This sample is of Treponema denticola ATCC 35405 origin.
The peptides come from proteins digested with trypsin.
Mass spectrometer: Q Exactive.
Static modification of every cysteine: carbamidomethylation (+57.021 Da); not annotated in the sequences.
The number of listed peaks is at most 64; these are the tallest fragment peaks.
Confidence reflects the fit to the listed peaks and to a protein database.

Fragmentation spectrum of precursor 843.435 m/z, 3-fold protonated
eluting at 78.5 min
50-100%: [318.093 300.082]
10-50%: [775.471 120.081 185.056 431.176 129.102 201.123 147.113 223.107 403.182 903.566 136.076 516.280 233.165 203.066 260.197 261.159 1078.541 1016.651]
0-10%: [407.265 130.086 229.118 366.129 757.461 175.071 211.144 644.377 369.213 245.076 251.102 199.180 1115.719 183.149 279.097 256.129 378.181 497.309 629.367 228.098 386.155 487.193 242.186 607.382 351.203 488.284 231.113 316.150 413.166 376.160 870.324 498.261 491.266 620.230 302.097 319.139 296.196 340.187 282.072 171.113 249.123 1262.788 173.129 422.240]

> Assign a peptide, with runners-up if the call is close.
DSDLISYDEGGNFVIKPASLFIK [firm, 99%]

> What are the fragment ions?
- 120.081: immonium F
- 129.102: y1-H2O+
- 130.086: y1-NH3+
- 136.076: immonium Y
- 147.113: y1+
- 173.129: int(IS-CO)
- 175.071: a2+
- 185.056: b2-H2O+
- 201.123: int(IS)
- 203.066: b2+
- 223.107: int(SY-CO)
- 229.118: int(DL)
- 233.165: int(LF-CO)
- 242.186: y2-H2O+
- 245.076: int(DE)
- 251.102: int(SY)
- 256.129: int(PAS)
- 260.197: y2+
- 261.159: int(LF)
- 279.097: int(YD)
- 300.082: b3-H2O+
- 302.097: int(DEG)
- 316.150: int(SDL)
- 318.093: b3+
- 319.139: int(GNF)
- 366.129: int(SYD)
- 369.213: int(PASL)
- 376.160: int(GGNF)
- 403.182: a4+
- 407.265: y3+
- 413.166: b4-H2O+
- 431.176: b4+
- 516.280: int(PASLF)
- 607.382: y5+
- 629.367: int(PASLFI)
- 757.461: y7-H2O+
- 775.471: y7+
- 903.566: y8+
- 1016.651: y9+
- 1115.719: y10+
- 1262.788: y11+

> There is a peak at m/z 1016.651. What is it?
m/z 1016.651: y9+, the last 9 residues (IKPASLFIK), charge 1+.

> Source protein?
GGDEF domain protein (TDE_1456, Q73MQ2), residues 96 to 118.

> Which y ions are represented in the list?
y1, y2, y3, y5, y7, y8, y9, y10 and y11.

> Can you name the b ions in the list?
b2, b3 and b4.